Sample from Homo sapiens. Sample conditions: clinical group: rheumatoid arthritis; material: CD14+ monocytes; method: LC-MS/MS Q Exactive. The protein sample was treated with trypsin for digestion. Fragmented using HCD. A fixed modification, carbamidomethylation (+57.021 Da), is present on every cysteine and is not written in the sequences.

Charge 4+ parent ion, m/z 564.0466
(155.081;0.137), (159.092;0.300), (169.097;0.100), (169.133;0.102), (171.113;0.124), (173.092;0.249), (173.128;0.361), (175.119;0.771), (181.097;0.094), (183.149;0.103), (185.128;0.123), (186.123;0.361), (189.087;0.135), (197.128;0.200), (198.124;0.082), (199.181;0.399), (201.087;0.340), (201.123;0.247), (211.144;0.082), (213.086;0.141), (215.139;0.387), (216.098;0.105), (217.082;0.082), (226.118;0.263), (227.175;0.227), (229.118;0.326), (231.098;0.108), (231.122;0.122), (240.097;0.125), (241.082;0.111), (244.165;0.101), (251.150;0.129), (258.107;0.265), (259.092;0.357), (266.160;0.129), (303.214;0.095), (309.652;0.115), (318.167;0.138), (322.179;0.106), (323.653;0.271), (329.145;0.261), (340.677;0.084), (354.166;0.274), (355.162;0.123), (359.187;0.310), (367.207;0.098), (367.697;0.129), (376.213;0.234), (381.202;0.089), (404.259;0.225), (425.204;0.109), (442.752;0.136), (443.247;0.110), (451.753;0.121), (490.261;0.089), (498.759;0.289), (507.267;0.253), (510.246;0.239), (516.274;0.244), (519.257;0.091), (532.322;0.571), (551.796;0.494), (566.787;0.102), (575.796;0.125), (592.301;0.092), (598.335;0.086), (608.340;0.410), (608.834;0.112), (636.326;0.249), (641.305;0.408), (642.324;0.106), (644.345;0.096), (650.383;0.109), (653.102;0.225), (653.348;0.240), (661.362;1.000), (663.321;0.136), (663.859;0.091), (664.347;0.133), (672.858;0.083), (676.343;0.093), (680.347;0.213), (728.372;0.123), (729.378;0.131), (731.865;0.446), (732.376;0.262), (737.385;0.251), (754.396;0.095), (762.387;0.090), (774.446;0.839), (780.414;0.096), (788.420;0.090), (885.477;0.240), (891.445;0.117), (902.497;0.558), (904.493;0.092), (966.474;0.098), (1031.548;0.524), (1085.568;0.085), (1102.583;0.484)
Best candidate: QKHSQAVEELAEQLEQTKR picked at isotope +1, probable
PTMs: none
Elemental formula: C94H158N30O34
Monoisotopic mass: 2251.1557 Da
Cleavages seen: 13 of 18
Species: Homo sapiens
Peak labels:
  171.113 internal-AV
  173.092 internal-AE-CO
  175.119 y1
  185.128 internal-LA
  201.087 internal-AE
  201.123 internal-VE-CO
  216.098 internal-SQ
  229.118 internal-VE
  231.098 internal-EE-CO
  240.097 internal-EQ-H2O
  241.082 internal-EE-H2O
  258.107 internal-EQ
  259.092 internal-EE
  266.160 internal-KH
  303.214 y2
  322.179 y5-H2O²⁺
  329.145 internal-AEQ
  340.677 b6²⁺
  376.213 b3-H2O
  381.202 b7-H2O²⁺
  404.259 y3
  442.752 y7-H2O²⁺
  443.247 y7-NH3²⁺
  451.753 y7²⁺
  507.267 y8-H2O²⁺
  510.246 b9-H2O²⁺
  516.274 y8²⁺
  519.257 b9²⁺
  532.322 y4
  551.796 y9²⁺
  566.787 b10-H2O²⁺
  575.796 b10²⁺
  608.340 y10²⁺
  661.362 y5
  663.321 b6-NH3
  663.859 y11-H2O²⁺
  664.347 y11-NH3²⁺
  672.858 y11²⁺
  680.347 b6
  728.372 y12-H2O²⁺
  737.385 y12²⁺
  762.387 b7-NH3
  774.446 y6
  885.477 y7-NH3
  902.497 y7
  966.474 b17-H2O²⁺
  1031.548 y8
  1102.583 y9